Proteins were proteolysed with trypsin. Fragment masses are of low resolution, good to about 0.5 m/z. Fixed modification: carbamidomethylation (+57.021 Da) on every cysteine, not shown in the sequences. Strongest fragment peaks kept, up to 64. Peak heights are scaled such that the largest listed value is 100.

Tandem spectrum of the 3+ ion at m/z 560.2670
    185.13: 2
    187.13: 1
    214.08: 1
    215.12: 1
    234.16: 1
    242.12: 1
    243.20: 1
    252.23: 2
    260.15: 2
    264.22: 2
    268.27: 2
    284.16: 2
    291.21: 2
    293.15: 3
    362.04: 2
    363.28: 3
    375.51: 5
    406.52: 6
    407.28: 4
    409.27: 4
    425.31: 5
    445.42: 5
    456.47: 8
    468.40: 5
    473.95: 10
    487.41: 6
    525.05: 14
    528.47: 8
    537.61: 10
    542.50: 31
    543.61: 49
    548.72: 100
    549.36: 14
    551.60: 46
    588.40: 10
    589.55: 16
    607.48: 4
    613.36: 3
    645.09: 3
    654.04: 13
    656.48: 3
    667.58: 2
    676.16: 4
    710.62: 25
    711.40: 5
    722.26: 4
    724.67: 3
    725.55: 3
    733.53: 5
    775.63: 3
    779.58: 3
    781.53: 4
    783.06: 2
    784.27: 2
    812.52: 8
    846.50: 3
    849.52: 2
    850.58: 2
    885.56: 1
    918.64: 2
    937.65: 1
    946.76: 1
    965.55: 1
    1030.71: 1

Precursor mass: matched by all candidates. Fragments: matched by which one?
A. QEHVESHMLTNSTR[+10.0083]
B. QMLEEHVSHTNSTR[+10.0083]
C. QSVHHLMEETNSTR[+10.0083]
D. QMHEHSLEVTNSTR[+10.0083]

Answer: B

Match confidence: 99%
Matched peaks: {"y1": 185.13, "y4": 487.41, "y5": 588.40, "y6^2": 363.28, "y7": 812.52, "y8^2": 456.47, "y9^2": 525.05, "y10^2": 589.55, "y12^2": 710.62, "y12^3": 473.95, "y2-H2O": 268.27, "b5-H2O": 613.36, "b9-H2O^2": 537.61, "y11^2 or b11^2": 654.04}